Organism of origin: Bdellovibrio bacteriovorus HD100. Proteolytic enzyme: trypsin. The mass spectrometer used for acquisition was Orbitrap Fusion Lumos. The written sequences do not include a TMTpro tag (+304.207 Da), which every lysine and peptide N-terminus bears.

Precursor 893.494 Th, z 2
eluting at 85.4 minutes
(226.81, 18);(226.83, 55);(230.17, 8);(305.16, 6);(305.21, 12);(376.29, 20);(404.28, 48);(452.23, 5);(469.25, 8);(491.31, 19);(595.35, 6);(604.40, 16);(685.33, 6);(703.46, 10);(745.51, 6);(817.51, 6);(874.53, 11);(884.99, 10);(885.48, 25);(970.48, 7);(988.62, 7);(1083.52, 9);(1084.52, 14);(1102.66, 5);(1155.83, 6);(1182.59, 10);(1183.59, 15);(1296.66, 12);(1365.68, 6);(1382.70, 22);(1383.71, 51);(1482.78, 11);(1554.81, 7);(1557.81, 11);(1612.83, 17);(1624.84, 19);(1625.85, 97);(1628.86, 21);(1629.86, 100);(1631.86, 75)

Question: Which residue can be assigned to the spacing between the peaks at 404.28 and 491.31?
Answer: The observed gap, 87.03, agrees with the residue mass of serine (S), 87.03.

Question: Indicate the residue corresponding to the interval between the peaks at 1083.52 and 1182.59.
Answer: The two peaks differ by 99.07; this matches valine (V), residue mass 99.07.

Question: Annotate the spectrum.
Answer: 305.16 -> y2-NH3+, 305.21 -> cleaved tag, 376.29 -> a1+, 404.28 -> b1+, 452.23 -> y3-NH3+, 469.25 -> y3+, 491.31 -> b2+, 604.40 -> b3+, 685.33 -> y5+, 703.46 -> b4+, 817.51 -> b5+, 874.53 -> b6+, 1083.52 -> y9+, 1182.59 -> y10+, 1365.68 -> y12-NH3+, 1382.70 -> y12+

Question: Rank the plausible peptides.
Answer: VSLVNGLNSEFFR, probability 0.99